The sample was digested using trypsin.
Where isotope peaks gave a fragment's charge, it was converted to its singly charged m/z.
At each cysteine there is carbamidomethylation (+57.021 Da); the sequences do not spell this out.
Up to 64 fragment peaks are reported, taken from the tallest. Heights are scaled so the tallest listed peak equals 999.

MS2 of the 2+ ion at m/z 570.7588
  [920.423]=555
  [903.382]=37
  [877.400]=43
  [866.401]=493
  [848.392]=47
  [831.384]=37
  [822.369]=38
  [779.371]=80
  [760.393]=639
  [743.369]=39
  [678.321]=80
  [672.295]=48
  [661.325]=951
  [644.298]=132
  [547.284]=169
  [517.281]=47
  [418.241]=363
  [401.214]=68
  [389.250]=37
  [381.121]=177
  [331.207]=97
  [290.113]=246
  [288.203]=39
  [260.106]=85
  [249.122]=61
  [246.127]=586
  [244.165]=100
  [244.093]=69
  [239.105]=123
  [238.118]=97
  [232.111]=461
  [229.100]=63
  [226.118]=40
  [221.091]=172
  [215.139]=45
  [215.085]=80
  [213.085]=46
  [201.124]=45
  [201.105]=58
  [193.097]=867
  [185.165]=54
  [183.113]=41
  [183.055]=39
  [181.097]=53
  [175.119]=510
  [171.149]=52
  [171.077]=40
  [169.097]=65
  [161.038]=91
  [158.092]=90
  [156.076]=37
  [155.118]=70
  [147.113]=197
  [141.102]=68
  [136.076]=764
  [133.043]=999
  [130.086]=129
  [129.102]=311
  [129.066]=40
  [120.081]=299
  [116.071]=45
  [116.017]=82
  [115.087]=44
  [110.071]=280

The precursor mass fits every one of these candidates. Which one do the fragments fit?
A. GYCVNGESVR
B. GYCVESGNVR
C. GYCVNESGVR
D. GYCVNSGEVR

C, GYCVNESGVR.

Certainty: confident
Matched peaks: {"175.119": "y1", "331.207": "y3", "418.241": "y4", "547.284": "y5", "661.325": "y6", "760.393": "y7", "920.423": "y8", "221.091": "b2", "381.121": "b3", "158.092": "y1-NH3", "401.214": "y4-NH3", "644.298": "y6-NH3", "743.369": "y7-NH3", "193.097": "a2", "232.111": "int(CV-CO)", "244.093": "int(NE)", "260.106": "int(CV)", "133.043": "immonium C(cam)", "136.076": "immonium Y"}